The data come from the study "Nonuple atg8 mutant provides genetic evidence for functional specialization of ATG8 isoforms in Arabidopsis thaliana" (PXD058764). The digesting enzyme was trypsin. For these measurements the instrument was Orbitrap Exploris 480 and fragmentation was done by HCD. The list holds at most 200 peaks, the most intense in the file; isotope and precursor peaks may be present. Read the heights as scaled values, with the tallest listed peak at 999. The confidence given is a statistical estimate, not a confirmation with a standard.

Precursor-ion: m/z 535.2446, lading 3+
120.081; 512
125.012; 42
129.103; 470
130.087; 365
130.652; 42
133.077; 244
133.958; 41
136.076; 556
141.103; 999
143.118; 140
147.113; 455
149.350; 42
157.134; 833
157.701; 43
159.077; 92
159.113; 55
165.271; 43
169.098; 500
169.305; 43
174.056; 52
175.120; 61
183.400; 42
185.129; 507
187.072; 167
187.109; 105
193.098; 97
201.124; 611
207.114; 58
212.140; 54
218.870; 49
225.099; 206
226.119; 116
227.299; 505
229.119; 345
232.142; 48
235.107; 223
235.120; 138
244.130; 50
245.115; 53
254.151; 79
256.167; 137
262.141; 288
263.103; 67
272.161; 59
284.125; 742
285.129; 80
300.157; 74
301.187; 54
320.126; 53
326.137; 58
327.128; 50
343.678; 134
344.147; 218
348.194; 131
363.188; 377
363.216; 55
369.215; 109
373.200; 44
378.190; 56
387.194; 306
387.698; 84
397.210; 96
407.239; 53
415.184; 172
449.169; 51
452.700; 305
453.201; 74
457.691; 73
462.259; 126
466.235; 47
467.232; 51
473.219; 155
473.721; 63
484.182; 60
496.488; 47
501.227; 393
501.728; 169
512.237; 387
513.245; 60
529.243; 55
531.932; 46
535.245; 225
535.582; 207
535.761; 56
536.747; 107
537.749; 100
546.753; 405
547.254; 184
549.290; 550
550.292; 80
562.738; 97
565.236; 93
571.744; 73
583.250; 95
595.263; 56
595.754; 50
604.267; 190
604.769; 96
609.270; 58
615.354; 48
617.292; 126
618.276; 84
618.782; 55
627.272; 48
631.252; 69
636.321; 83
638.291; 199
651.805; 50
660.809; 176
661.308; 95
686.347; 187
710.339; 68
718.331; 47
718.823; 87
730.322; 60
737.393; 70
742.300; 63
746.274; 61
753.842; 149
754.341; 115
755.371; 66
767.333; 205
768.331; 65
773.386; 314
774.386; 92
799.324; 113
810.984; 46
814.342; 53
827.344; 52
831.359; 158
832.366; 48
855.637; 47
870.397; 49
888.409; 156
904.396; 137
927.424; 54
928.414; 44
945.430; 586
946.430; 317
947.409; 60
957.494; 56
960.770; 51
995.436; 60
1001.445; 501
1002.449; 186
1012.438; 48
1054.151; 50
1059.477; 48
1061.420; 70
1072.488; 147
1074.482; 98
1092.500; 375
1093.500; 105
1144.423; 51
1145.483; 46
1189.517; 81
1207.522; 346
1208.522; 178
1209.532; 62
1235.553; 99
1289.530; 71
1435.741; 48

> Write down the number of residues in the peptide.
15 residues long.

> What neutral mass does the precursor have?
In daltons, 1602.712, from (m/z − 1.00728) × 3.

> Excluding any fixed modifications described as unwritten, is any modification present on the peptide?
No modification to report.

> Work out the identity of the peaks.
147.113 = y1 | 262.141 = y2 | 363.188 = y3 | 462.259 = y4 | 549.290 = y5 | 686.347 = y6 | 343.678 = y6 2+ | 773.386 = y7 | 387.194 = y7 2+ | 888.409 = y8 | 945.430 = y9 | 473.219 = y9 2+ | 1092.500 = y10 | 546.753 = y10 2+ | 1207.522 = y11 | 604.267 = y11 2+ | 660.809 = y12 2+ | 753.842 = y14 2+ | 169.098 = b2 | 284.125 = b3 | 397.210 = b4 | 512.237 = b5 | 831.359 = b8 | 571.744 = b11 2+ | 129.103 = y1-H2O | 130.087 = y1-NH3 | 244.130 = y2-H2O | 245.115 = y2-NH3 | 755.371 = y7-H2O | 378.190 = y7-H2O 2+ | 870.397 = y8-H2O | 927.424 = y9-H2O | 1074.482 = y10-H2O | 1189.517 = y11-H2O | 595.263 = y11-H2O 2+ | 595.754 = y11-NH3 2+ | 651.805 = y12-H2O 2+ | 562.738 = b11-H2O 2+ | 141.103 = a2 | 369.215 = a4 | 529.243 = precursor-H2O 3+ | 535.245 = precursor 3+ | 159.077 = internal AD-CO | 159.113 = internal SV-CO | 187.072 = internal AD | 187.109 = internal SV | 201.124 = internal VT | 225.099 = internal SH | 229.119 = internal DL | 235.107 = internal DF-CO | 263.103 = internal DF | 300.157 = internal ADL | 320.126 = internal DFG | 344.147 = internal DLD | 415.184 = internal ADLD | 120.081 = Imm-F | 285.129 = b3 isotope | 387.698 = y7 2+ isotope | 473.721 = y9 2+ isotope | 513.245 = b5 isotope | 535.582 = precursor 3+ isotope | 547.254 = y10 2+ isotope | 550.292 = y5 isotope | 604.769 = y11 2+ isotope | 661.308 = y12 2+ isotope | 754.341 = y14 2+ isotope | 774.386 = y7 isotope | 832.366 = b8 isotope | 946.430 = y9 isotope | 1093.500 = y10 isotope | 1208.522 = y11 isotope | 1209.532 = y11 2nd isotope

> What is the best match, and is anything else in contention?
  PADLDFGDSHSVTDK, 0.99

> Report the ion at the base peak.
The peak at m/z 141.103 is assigned to a2, which represents the first 2 residues (PA), charge 1+, minus CO.

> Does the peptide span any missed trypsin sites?
None.

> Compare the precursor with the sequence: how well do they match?
Compared with the calculated m/z (535.2460), the error amounts to -2.6 ppm.

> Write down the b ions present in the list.
b2, b3, b4, b5, b8 and b11.